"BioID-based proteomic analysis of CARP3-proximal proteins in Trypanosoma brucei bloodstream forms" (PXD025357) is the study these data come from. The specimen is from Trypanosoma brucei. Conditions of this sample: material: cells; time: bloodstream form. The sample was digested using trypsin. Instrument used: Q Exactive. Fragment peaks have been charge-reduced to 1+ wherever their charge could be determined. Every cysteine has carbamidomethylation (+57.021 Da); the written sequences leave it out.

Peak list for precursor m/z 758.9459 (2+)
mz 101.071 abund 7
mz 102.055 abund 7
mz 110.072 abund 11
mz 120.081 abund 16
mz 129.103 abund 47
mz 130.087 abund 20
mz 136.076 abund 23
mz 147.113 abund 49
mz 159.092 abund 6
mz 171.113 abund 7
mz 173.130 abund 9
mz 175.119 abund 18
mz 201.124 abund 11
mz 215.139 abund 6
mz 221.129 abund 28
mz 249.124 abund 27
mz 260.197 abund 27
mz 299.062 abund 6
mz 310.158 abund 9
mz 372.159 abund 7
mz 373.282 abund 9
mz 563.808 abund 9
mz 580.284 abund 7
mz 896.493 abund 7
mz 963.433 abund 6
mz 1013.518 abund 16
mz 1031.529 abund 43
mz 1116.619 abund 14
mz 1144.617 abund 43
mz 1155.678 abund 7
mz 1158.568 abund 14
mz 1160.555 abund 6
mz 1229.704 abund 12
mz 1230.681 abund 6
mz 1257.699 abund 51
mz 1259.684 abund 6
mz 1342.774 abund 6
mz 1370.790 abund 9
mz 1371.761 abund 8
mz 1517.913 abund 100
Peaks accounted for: y1 at 147.113 | y2 at 260.197 | y3 at 373.282 | y11 at 1155.678 | b2 at 249.124 | b10 at 1031.529 | b11 at 1144.617 | b12 at 1257.699 | b13 at 1370.790 | y1-H2O at 129.103 | y1-NH3 at 130.087 | b10-H2O at 1013.518 | b11-H2O^2+ at 563.808 | a2 at 221.129 | a11 at 1116.619 | a12 at 1229.704 | int(IG) at 171.113 | int(TL) at 215.139 | imm(F) at 120.081
Top hit: TFIGGRPSNTLLIK, 90%
Elemental formula: C69H117N19O19 | Monoisotopic mass: 1515.8773 Da | Explained intensity: 61% | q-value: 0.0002 | Protein: Glucose-6-phosphate isomerase, glycosomal (PGI, P13377) | Protein positions: 519-532 | Order not shown by the fragments: T1-F2, G4-T10